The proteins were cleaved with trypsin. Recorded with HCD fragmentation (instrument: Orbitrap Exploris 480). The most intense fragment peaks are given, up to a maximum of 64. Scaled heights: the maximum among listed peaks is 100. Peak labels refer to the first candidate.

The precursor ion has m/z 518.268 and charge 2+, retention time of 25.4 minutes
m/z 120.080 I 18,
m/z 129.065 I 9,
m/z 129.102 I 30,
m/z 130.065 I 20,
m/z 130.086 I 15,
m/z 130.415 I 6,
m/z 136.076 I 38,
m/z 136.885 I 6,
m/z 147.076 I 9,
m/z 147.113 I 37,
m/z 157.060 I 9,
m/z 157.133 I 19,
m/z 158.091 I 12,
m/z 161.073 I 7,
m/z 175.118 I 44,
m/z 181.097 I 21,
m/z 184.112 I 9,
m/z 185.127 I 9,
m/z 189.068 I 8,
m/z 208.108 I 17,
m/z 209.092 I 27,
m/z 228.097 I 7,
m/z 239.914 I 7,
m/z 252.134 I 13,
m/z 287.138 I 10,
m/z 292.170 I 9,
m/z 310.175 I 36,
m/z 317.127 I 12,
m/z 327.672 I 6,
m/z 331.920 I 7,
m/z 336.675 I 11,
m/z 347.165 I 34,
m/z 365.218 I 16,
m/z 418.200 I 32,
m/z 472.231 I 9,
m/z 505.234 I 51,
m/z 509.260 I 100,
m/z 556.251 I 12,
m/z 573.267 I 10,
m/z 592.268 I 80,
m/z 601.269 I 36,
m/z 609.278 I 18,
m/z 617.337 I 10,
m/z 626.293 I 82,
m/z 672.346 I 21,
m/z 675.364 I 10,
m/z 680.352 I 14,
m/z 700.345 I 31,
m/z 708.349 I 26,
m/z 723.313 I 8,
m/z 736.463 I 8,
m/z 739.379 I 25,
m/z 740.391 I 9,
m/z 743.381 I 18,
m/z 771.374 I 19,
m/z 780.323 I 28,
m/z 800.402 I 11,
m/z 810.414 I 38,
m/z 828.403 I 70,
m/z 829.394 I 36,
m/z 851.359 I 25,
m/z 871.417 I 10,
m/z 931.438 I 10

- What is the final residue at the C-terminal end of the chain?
  The residue is lysine (K).

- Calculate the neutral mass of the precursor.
  Neutral mass: 1034.521 Da; formula: (m/z − 1.00728) × 2.

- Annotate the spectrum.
  y1-H2O	129.102
y1-NH3	130.086
immonium Y	136.076
y1	147.113
b2-H2O	208.108
b2-NH3	209.092
y2	310.175
internal GC[Carbamidomethyl]V	317.127
prec-H2O²⁺	509.260
b6-H2O	609.278
y5	626.293
b7-H2O	708.349
y6	739.379
y7	810.414
b8-H2O	871.417

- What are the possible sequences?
  QPALGC[Carbamidomethyl]VYK (99%)

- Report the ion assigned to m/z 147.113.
  The annotation at m/z 147.113 is y1, which stands for the last residue (K), charge 1+.

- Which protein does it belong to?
  Nicotinate phosphoribosyltransferase (nprt-1, Q95XX1), residues 405 to 413.